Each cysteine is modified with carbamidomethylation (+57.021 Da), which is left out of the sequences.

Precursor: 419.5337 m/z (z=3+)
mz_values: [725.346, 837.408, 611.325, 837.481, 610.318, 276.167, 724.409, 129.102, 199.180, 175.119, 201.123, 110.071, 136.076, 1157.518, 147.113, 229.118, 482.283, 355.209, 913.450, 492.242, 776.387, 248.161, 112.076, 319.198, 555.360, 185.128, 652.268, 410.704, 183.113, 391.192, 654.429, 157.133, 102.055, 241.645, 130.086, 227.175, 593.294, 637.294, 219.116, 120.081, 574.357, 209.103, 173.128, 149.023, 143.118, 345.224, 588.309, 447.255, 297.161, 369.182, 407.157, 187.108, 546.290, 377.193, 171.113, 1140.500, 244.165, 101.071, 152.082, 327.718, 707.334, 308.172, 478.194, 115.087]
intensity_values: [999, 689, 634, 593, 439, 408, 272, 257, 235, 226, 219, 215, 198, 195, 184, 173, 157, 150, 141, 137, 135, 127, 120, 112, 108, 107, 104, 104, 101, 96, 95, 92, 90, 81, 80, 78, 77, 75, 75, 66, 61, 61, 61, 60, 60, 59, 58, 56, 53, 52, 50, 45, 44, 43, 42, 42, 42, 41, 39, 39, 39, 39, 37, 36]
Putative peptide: VDEHGNITDTR (very high, 99%)
Monoisotopic mass: 1255.5793 Da
Mass error: -0.0 ppm
Cleavages seen: 8 of 10
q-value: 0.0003
Observed mass: 1255.579 Da
Stretches of unproven order: D2-E3, G5-N6
What each peak is: [(175.119, "y1"), (276.167, "y2"), (391.192, "y3"), (492.242, "y4"), (776.387, "y7"), (913.450, "y8"), (1157.518, "y10"), (652.268, "b6"), (1140.500, "y10-NH3"), (187.108, "a2"), (102.055, "immonium E"), (110.071, "immonium H")]

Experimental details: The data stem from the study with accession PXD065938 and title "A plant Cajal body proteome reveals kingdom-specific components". The sample comes from Nicotiana benthamiana. Proteins were proteolysed with trypsin. The peak lists were processed by MaxQuant, which moves fragments of known charge to their 1+ m/z.